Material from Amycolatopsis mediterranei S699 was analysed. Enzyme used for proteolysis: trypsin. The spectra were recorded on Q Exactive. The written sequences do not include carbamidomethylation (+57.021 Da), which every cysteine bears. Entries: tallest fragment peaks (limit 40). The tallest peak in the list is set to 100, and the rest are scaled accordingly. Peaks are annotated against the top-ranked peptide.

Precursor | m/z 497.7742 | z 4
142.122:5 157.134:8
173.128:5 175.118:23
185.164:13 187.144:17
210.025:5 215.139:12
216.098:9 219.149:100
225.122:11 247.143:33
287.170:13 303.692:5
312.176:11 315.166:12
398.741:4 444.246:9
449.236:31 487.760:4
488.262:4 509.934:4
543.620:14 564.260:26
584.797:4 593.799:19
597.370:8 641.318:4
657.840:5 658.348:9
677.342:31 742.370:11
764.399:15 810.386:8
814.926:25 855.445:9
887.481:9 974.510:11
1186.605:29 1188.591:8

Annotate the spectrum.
[(175.118, "y1"), (312.176, "y2"), (449.236, "y3"), (225.122, "y3 2+"), (564.260, "y4"), (677.342, "y5"), (887.481, "y7"), (444.246, "y7 2+"), (974.510, "y8"), (487.760, "y8 2+"), (593.799, "y10 2+"), (657.840, "y11 2+"), (764.399, "y14 2+"), (509.934, "y14 3+"), (814.926, "y15 2+"), (543.620, "y15 3+"), (247.143, "b2"), (584.797, "y10-H2O 2+"), (219.149, "a2"), (187.144, "int IT-CO"), (215.139, "int IT"), (216.098, "int TGG"), (315.166, "int TGGV"), (488.262, "y8 2+ isotope")]

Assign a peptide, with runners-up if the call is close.
FVITGGVKPDSPLLDHHR, probability 99%

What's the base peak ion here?
The peak at m/z 219.149 is the ion a2, which here means the first 2 residues (FV), charge 1+, minus CO.

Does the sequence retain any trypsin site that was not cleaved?
None present.

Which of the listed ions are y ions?
y1, y2, y3, y4, y5, y7, y8, y10, y11, y14 and y15.